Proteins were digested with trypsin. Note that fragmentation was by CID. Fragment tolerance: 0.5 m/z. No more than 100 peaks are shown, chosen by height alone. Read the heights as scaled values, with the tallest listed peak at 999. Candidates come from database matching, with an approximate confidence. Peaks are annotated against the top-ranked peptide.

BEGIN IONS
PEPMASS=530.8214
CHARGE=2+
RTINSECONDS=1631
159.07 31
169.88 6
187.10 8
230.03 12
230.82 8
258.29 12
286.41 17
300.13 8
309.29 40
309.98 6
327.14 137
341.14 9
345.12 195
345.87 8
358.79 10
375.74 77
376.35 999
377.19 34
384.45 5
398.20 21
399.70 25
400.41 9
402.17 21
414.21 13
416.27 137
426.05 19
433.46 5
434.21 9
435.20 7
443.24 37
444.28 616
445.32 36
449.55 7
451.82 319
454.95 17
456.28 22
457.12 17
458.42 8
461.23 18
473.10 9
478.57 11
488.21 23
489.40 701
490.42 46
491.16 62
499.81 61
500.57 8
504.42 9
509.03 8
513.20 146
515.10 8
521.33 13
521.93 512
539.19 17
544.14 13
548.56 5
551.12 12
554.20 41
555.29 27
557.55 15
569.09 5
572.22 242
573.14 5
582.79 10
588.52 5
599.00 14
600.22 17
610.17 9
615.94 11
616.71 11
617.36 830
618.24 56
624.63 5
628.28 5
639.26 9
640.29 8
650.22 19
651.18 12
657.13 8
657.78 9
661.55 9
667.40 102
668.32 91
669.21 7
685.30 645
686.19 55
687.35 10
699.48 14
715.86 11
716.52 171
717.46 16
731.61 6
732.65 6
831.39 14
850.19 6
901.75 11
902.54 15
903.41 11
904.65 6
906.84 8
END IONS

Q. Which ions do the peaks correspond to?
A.
376.35,y1
489.40,y2
617.36,y3
716.52,y4
451.82,y5++
345.12,b3
444.28,b4
572.22,b5
685.30,b6
327.14,b3-H2O
554.20,b5-H2O
667.40,b6-H2O
416.27,a4
521.93,parent-H2O++
377.19,y1 M+1
445.32,b4 M+1
490.42,y2 M+1
573.14,b5 M+1
618.24,y3 M+1
686.19,b6 M+1
717.46,y4 M+1

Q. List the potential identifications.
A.
1. GTWVQLK(+229.16) [confident, 99%]

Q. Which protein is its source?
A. Large ribosomal subunit protein eL21 (RPL21, P46778, Homo sapiens), residues 123 to 129; it is shared, with other genes numbering 1.

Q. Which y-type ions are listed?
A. y1, y2, y3, y4 and y5.

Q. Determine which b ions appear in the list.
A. b3, b4, b5 and b6.